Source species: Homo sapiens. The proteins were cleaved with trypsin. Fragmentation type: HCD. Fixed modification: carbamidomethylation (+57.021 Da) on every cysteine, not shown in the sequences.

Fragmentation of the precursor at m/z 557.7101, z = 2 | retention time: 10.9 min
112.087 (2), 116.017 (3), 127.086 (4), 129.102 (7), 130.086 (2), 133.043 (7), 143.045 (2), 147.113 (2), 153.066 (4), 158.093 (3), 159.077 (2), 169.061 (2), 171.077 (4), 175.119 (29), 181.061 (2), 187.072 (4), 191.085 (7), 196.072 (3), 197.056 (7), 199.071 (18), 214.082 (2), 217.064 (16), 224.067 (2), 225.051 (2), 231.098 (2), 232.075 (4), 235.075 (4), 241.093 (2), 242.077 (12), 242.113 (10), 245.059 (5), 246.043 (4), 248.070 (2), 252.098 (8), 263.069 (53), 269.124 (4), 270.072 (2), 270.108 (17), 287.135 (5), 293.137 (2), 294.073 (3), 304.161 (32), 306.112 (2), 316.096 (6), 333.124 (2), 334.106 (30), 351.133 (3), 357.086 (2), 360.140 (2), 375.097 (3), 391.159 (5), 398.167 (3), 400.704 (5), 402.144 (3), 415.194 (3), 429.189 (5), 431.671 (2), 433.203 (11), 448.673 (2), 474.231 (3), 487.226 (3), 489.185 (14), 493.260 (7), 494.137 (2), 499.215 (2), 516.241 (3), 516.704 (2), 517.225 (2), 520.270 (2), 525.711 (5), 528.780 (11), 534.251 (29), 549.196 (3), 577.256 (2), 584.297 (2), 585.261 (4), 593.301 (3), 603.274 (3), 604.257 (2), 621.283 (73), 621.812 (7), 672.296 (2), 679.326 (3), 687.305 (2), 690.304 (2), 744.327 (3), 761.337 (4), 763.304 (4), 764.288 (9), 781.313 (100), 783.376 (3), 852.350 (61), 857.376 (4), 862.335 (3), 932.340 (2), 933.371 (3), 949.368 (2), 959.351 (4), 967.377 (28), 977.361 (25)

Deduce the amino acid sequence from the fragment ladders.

Precursor at m/z 557.7101 and 2+, hence neutral mass 1113.406 Da.

y ladder, starting at 19.018 for water plus a proton, read from the C-terminus:
y1 175.119: +156.101 = R
y2 304.161: +129.042 = E
y3 433.203: +129.042 = E
y4 534.251: +101.048 = T
y5 621.283: +87.032 = S
y6 781.313: +160.030 = C(+57.02)
y7 852.350: +71.037 = A
y8 967.377: +115.027 = D
The gap from the last y ion to the whole peptide (MH+) is 147.04, which corresponds to M(+15.99)

The b ladder begins at 1.007 (a proton) and is read from the N-terminus:
b2 263.069: +262.062 = perhaps D + M(+15.99), or M + M (order unknown)
b3 334.106: +71.037 = A
b4 494.137: +160.031 = C(+57.02)

Calculated mass 1113.407 Da; matched peptide M(+15.99)DACSTEER.

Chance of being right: 99%
Matched peaks: 175.119 [y1 +R]; 304.161 [y2 +E]; 433.203 [y3 +E]; 534.251 [y4 +T]; 621.283 [y5 +S]; 781.313 [y6 +C]; 391.159 [y6 2+]; 852.350 [y7 +A]; 967.377 [y8 +D]; 263.069 [b2 +M(+15.99)D]; 334.106 [b3 +A]; 494.137 [b4 +C]; 158.093 [y1-NH3]; 287.135 [y2-NH3]; 415.194 [y3-H2O]; 516.241 [y4-H2O]; 517.225 [y4-NH3]; 603.274 [y5-H2O]; 604.257 [y5-NH3]; 763.304 [y6-H2O]; 764.288 [y6-NH3]; 949.368 [y8-H2O]; 199.071 [b2-CH4SO]; 245.059 [b2-H2O]; 270.108 [b3-CH4SO]; 316.096 [b3-H2O]; 235.075 [a2]; 306.112 [a3]; 525.711 [p-CH4SO 2+]; 549.196 [p-NH3 2+]; 159.077 [int. DA-CO]; 187.072 [int. DA]; 231.098 [int. TE]; 232.075 [int. AC]; 248.070 [int. CS]; 360.140 [int. TEE]; 112.087 [immonium R-NH3]; 133.043 [immonium C(cam)]